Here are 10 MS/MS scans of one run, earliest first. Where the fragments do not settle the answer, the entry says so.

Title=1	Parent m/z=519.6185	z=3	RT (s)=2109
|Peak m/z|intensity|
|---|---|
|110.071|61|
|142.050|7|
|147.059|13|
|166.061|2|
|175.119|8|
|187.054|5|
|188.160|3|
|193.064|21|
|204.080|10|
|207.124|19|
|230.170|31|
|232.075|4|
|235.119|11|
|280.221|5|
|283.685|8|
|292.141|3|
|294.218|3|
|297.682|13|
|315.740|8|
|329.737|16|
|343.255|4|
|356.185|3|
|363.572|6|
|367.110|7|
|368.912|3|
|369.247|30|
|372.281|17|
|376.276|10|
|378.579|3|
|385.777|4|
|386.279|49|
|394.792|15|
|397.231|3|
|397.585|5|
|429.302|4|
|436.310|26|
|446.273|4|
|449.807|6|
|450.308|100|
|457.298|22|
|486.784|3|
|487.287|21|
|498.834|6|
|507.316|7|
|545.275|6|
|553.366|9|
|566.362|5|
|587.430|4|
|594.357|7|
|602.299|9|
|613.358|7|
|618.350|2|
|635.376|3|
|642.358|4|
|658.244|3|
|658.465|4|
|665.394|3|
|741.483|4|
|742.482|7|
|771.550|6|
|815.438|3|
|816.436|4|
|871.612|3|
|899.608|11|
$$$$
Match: [+229.1629]-K[+229.1629]ALQPHGC[+71.0371]C[+71.0371]
Reliability: fairly confident
From protein: Uroporphyrinogen-III synthase (Mgu, P10746) | Location: 257-265 | Taxon: Homo sapiens
Fragment ions:
Imm-H 110.071
y1 193.064
internal-GC[+71.0371]-CO 204.080
internal-PH-CO 207.124
intact tag 230.170
internal-GC[+71.0371] 232.075
internal-PH 235.119
internal-PHG 292.141
b1++ 294.218
b2++ 329.737
y2 367.110
b3++ 386.279
b4++ 450.308
b5++ 498.834
b1 587.430
y5 658.244
b2 658.465
b3 771.550
a4 871.612
b4 899.608

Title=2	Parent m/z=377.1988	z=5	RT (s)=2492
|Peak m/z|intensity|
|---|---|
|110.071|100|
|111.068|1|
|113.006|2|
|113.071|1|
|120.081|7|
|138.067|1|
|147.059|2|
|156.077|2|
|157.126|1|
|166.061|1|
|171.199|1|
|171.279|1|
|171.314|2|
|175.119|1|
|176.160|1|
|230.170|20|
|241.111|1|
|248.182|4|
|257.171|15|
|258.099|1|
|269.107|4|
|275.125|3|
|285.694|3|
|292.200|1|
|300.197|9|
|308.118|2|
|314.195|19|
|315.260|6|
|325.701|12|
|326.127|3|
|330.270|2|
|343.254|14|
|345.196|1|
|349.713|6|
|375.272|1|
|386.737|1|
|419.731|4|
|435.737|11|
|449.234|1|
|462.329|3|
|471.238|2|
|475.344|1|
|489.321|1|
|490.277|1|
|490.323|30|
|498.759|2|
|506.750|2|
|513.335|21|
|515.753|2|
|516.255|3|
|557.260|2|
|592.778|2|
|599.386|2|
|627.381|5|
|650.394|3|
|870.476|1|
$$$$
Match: [+229.1629]-IFHAGDC[+71.0371]GMHHK[+229.1629]
Reliability: fairly confident
From protein: Alpha-1,6-mannosyl-glycoprotein 2-beta-N-acetylglucosaminyltransferase (MGAT2, Q10469) | Location: 372-383 | Taxon: Homo sapiens
Fragment ions:
Imm-H 110.071
Imm-F 120.081
intact tag 230.170
internal-MH-CO 241.111
y2++ 257.171
internal-MH 269.107
internal-HH 275.125
b3++ 314.195
a1 315.260
y3++ 325.701
internal-GMH 326.127
b1 343.254
b4++ 349.713
y5++ 419.731
b6++ 435.737
a2 462.329
b2 490.323
y6++ 506.750
y2 513.335
y8++ 592.778
a3 599.386
b3 627.381
y3 650.394
b6 870.476

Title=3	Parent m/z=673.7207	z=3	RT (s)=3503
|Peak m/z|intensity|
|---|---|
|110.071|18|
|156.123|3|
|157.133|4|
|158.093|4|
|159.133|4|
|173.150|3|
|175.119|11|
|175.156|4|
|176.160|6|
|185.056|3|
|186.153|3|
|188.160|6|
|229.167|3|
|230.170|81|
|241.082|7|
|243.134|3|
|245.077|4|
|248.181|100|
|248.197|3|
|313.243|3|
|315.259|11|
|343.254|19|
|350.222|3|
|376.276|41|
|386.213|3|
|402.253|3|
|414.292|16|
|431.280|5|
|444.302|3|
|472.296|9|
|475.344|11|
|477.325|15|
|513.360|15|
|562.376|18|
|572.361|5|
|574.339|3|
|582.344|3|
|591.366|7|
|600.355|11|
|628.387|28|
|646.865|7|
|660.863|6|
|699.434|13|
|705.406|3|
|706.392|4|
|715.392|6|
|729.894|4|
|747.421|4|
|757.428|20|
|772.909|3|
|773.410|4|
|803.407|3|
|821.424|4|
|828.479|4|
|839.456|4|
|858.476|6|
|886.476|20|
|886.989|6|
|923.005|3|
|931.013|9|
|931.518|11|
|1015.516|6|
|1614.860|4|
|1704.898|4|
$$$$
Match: (tmt)-LAREYTDLEVSHK(tmt)
Reliability: leaning
Fragment ions:
Imm-H 110.071
intact tag 230.170
a1 315.259
b1 343.254
b4++ 350.222
y1 376.276
b2 414.292
b4 699.434
y5 828.479

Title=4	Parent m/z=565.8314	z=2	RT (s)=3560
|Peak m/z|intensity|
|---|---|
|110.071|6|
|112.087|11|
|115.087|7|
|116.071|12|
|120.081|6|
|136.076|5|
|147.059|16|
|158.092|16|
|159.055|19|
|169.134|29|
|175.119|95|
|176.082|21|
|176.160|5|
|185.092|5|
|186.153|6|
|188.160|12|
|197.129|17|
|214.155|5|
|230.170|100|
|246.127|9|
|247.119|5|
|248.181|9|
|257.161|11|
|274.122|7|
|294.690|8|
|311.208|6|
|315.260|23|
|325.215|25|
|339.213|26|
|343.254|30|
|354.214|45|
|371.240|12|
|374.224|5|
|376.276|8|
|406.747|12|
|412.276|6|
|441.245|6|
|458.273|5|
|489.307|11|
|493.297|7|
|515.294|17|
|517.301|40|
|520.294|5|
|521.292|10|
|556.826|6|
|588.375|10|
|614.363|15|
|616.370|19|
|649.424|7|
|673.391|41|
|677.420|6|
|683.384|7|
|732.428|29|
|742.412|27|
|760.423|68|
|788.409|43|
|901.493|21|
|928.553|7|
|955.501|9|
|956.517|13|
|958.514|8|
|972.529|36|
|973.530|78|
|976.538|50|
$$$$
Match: [+229.1629]-LC[+71.0371]VGSPVR
Reliability: fairly confident
From protein: E3 ubiquitin-protein ligase HUWE1 (HUWE1, Q7Z6Z7) | Location: 1073-1080 | Taxon: Homo sapiens
Fragment ions:
Imm-R-NH3 112.087
y1-NH3 158.092
internal-PV-CO 169.134
y1 175.119
internal-SP 185.092
internal-PV 197.129
intact tag 230.170
internal-C[+71.0371]V-CO 246.127
y2-NH3 257.161
internal-C[+71.0371]V 274.122
a1 315.260
b1 343.254
y3-NH3 354.214
y3 371.240
y4-NH3 441.245
y4 458.273
a2 489.307
y5 515.294
b2 517.301
precursor-H2O++ 556.826
a3 588.375
y6 614.363
b3 616.370
b4 673.391
a5 732.428
b5-H2O 742.412
b5 760.423
y7 788.409

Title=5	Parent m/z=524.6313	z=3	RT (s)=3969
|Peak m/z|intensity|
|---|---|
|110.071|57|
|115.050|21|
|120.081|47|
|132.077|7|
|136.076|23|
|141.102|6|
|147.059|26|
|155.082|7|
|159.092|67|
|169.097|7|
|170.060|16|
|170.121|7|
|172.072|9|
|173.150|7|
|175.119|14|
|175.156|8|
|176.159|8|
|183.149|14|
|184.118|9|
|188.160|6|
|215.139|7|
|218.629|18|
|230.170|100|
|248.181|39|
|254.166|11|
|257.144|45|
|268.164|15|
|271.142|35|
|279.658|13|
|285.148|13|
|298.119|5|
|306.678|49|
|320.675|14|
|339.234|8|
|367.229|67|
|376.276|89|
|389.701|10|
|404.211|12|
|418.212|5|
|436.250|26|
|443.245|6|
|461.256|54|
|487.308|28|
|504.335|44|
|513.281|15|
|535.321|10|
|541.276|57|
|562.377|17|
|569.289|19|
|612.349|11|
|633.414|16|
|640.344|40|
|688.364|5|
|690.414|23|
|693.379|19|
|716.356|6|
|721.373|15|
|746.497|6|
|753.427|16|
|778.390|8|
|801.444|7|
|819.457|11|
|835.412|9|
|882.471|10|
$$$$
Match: [+229.1629]-HC[+71.0371]VLEWQK[+229.1629]
Reliability: fairly confident
From protein: E3 ubiquitin-protein ligase MYCBP2 (MYCBP2, O75592) | Location: 156-163 | Taxon: Homo sapiens
Fragment ions:
Imm-H 110.071
Imm-W 159.092
b1++ 184.118
intact tag 230.170
b2++ 271.142
b3++ 320.675
a1 339.234
b1 367.229
y1 376.276
y2-NH3 487.308
y2 504.335
a2 513.281
b2 541.276
a3 612.349
b3 640.344
y3 690.414
b4 753.427
y4-H2O 801.444
y4 819.457
b5 882.471

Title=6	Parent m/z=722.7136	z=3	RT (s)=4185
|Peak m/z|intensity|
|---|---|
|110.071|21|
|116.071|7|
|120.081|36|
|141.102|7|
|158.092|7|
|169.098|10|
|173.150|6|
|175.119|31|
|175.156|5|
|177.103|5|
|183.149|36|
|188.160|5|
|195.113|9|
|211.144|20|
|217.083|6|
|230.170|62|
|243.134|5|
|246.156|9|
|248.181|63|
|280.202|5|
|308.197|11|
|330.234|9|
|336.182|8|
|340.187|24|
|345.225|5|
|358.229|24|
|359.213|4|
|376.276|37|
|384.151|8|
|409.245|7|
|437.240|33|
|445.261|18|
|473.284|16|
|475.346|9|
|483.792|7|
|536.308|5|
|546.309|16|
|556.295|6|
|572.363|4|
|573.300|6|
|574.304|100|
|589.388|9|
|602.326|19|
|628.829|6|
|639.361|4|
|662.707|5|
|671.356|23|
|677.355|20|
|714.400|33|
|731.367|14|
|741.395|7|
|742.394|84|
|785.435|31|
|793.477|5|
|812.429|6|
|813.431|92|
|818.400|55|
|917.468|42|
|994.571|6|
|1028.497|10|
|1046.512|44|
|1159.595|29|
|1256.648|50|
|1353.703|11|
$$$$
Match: (tmt)-QSEPAAPPLEVSEEQVAR
Reliability: confident
Monoisotopic mass: 2165.1167 Da | Bond coverage: 17 of 17 | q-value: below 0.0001 | From protein: Ubiquitin-associated domain-containing protein 2 (UBAC2, Q8NBM4) | Location: 295-312 | Taxon: Homo sapiens | Stretches of unproven order: none
Fragment ions:
internal-PA-CO 141.102
y1-NH3 158.092
internal-PA 169.098
y1 175.119
internal-PL-CO 183.149
internal-PP 195.113
internal-PL 211.144
internal-SE 217.083
intact tag 230.170
internal-LE 243.134
y2 246.156
internal-PPL 308.197
a1 330.234
internal-PLE 340.187
y3 345.225
b1 358.229
internal-PPLE 437.240
b2 445.261
y4 473.284
internal-PPLEV 536.308
a3 546.309
b3-H2O 556.295
b3 574.304
y5 602.326
y11++ 628.829
b4 671.356
y12++ 677.355
a5 714.400
y6 731.367
b5 742.394
a6 785.435
b6 813.431
y7 818.400
y8 917.468
y9-H2O 1028.497
y9 1046.512
y10 1159.595
y11 1256.648
y12 1353.703

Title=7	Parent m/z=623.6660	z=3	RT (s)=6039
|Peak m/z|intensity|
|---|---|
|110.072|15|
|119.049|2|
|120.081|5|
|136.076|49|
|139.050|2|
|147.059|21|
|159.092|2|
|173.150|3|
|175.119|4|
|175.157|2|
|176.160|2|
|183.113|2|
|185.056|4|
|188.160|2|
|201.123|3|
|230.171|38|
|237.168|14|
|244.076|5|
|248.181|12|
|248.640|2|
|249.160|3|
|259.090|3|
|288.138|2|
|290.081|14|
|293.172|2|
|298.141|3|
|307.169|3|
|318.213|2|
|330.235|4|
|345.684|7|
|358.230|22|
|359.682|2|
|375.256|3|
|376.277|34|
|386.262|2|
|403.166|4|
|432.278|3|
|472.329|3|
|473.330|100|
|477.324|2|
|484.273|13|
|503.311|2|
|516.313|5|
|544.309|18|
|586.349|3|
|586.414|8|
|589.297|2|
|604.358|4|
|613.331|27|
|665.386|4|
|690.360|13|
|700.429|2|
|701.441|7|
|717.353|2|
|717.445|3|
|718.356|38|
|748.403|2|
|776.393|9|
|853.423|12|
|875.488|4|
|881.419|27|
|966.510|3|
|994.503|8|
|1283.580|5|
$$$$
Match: [+229.1629]-QWC[+71.0371]YLC[+71.0371]DLPK[+229.1629]
Reliability: fairly confident
From protein: Interferon regulatory factor 2-binding protein 1 (IRF2BP1, Q8IU81) | Location: 10-19 | Taxon: Homo sapiens
Fragment ions:
Imm-Y 136.076
Imm-W 159.092
intact tag 230.171
y2++ 237.168
internal-LC[+71.0371] 288.138
internal-C[+71.0371]D 290.081
a1 330.235
b1 358.230
y1 376.277
internal-LC[+71.0371]D 403.166
y2 473.330
a2 516.313
b2 544.309
y3 586.414
a3 690.360
y4 701.441
b3 718.356
a4 853.423
y5 875.488
b4 881.419
a5 966.510
b5 994.503
b7 1283.580

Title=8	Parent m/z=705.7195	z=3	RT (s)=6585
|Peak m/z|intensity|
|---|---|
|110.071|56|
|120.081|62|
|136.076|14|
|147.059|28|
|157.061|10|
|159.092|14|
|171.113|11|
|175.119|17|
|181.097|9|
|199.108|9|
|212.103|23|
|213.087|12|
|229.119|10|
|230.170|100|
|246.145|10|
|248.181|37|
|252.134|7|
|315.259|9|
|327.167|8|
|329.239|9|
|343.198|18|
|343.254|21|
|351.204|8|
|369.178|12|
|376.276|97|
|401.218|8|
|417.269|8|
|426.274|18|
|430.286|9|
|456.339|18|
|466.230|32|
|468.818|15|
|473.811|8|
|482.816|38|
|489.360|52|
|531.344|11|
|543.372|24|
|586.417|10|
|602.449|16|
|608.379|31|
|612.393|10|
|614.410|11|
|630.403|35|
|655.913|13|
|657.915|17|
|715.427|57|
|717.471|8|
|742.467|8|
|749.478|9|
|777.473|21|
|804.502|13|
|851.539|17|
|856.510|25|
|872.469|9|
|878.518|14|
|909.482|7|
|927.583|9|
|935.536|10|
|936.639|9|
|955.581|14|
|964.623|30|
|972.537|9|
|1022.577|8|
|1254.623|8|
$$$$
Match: [+229.1629]-LLSSFTGSC[+71.0371]DSDLLK[+229.1629]
Reliability: fairly confident
From protein: Histone-lysine N-methyltransferase SETD1B (SETD1B, Q9UPS6) | Location: 1804-1818 | Taxon: Homo sapiens
Fragment ions:
Imm-F 120.081
intact tag 230.170
a1 315.259
b1 343.254
y1 376.276
b2 456.339
y2 489.360
b3 543.372
y3 602.449
b4-H2O 612.393
b4 630.403
y4 717.471
a5 749.478
b5 777.473
y5 804.502
b6 878.518
b7 935.536
b8 1022.577

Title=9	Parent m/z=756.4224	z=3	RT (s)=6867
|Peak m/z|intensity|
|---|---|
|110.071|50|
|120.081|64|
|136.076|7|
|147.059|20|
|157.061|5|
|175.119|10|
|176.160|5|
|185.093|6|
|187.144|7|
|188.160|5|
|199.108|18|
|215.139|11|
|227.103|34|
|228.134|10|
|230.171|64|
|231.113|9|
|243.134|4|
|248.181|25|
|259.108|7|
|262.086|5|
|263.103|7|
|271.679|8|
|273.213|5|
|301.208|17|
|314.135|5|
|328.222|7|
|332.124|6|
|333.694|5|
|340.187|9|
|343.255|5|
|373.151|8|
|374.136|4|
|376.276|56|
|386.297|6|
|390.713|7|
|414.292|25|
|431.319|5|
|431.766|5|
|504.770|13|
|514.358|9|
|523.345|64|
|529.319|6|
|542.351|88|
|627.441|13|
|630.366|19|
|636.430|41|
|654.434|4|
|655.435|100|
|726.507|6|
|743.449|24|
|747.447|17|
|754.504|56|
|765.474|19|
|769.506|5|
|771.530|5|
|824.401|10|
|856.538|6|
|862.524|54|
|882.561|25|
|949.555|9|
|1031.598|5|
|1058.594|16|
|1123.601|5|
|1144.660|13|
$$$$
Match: [+229.1629]-ALQLVQFDC[+71.0371]SPELFK[+229.1629]
Reliability: fairly confident
From protein: E3 SUMO-protein ligase PIAS4 (PIAS4, Q8N2W9) | Location: 42-56 | Taxon: Homo sapiens
Fragment ions:
Imm-F 120.081
internal-SP 185.093
internal-PE-CO 199.108
internal-EL-CO 215.139
internal-PE 227.103
internal-VQ 228.134
intact tag 230.171
internal-EL 243.134
internal-C[+71.0371]S 262.086
internal-FD 263.103
a1 273.213
b1 301.208
internal-SPE 314.135
internal-PEL 340.187
y1 376.276
a2 386.297
b2 414.292
y5++ 431.766
a3 514.358
y2 523.345
b3 542.351
a4 627.441
y3 636.430
b4 655.435
a5 726.507
b5 754.504
y4 765.474
y5 862.524
b6 882.561
y6 949.555
y7 1123.601
b8 1144.660

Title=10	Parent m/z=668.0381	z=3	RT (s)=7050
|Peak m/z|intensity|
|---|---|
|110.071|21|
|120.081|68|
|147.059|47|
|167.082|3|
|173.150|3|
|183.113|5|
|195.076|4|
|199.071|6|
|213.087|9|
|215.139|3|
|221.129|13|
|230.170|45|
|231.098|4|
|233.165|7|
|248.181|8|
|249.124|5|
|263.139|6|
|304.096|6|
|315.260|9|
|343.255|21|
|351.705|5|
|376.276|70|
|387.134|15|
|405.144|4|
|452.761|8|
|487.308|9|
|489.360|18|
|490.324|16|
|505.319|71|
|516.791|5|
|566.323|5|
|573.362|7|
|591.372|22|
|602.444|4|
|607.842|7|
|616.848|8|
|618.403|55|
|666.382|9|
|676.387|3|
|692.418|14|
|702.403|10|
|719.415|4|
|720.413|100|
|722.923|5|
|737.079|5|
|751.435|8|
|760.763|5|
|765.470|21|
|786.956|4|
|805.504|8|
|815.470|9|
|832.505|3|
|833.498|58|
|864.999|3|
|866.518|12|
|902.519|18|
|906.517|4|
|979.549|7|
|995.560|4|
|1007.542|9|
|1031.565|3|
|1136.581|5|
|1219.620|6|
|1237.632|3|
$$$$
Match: [+229.1629]-IFTELC[+71.0371]ETFLEK[+229.1629]
Reliability: fairly confident
From protein: Transportin-3 (TNPO3, Q9Y5L0) | Location: 298-309 | Taxon: Homo sapiens
Fragment ions:
Imm-F 120.081
internal-TE-H2O 213.087
internal-FT-CO 221.129
intact tag 230.170
internal-TE 231.098
internal-FT 249.124
internal-C[+71.0371]E 304.096
a1 315.260
b1 343.255
y1 376.276
internal-C[+71.0371]ET-H2O 387.134
internal-C[+71.0371]ET 405.144
y2-H2O 487.308
b2 490.324
y2 505.319
b3-H2O 573.362
b3 591.372
y3 618.403
a4 692.418
b4-H2O 702.403
b4 720.413
y4 765.470
a5 805.504
b5 833.498
y5 866.518
a6 979.549
y6 995.560
b6 1007.542
b7 1136.581
b8-H2O 1219.620
b8 1237.632

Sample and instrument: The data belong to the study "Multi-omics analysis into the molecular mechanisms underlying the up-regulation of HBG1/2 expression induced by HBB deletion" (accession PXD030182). The sample was taken from Homo sapiens. The study asks how homozygous knockout of HBB in the human erythroid progenitor cell line HUDEP2 leads to up-regulation of HBG1/2 (fetal globin). Wild-type and HBB-knockout cells (three biological replicates each) were compared by ATAC-seq, RNA-seq, TMT-labelled proteomics and TiO2-enriched phosphoproteomics. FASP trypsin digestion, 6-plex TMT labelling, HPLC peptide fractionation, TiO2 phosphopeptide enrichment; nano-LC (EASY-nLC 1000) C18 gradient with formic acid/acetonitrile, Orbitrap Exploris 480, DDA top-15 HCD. The enzyme used for digestion was trypsin. For these spectra the fragmentation method was HCD.